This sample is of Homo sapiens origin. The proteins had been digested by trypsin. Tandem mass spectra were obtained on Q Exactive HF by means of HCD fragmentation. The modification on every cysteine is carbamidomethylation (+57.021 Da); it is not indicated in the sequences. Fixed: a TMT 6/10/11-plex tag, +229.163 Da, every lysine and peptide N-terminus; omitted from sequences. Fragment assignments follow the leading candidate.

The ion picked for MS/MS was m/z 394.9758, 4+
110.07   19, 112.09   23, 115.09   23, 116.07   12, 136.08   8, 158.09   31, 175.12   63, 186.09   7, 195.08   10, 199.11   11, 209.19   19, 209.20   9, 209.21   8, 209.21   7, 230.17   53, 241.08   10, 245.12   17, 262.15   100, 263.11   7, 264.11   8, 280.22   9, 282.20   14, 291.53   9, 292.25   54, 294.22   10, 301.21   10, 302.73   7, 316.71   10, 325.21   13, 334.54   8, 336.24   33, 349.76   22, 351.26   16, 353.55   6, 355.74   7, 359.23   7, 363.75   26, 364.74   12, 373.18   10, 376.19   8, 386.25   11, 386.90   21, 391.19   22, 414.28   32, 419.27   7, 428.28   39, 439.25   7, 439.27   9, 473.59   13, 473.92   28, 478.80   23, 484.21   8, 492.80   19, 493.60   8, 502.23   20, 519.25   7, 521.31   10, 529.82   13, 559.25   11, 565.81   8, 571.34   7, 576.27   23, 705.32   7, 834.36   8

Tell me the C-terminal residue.
R, that is, arginine.

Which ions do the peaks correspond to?
112.09: immonium R-NH3, 158.09: y1-NH3+, 175.12: y1+, 186.09: internal GQ, 230.17: tag ion, 245.12: y2-NH3+, 262.15: y2+, 291.53: b3+++, 294.22: b1++, 334.54: b4+++, 353.55: b5+++, 363.75: b2-NH3++, 373.18: y3-H2O+, 391.19: y3+, 428.28: b3-NH3++, 439.25: b7+++, 492.80: b4-NH3++, 502.23: y4-NH3+, 519.25: y4+, 521.31: b5-NH3++, 529.82: b5++, 559.25: y5-NH3+, 576.27: y5+, 705.32: y6+, 834.36: y7+

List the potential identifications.
KREEGQESR, secure, 99%

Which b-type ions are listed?
b1, b3, b4, b5 and b7.

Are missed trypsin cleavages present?
2 (after K1 and R2).

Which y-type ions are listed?
y1, y2, y3, y4, y5, y6 and y7.

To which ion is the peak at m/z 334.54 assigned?
m/z 334.54 is labelled b4+++, which refers to the first 4 residues (KREE), charge 3+.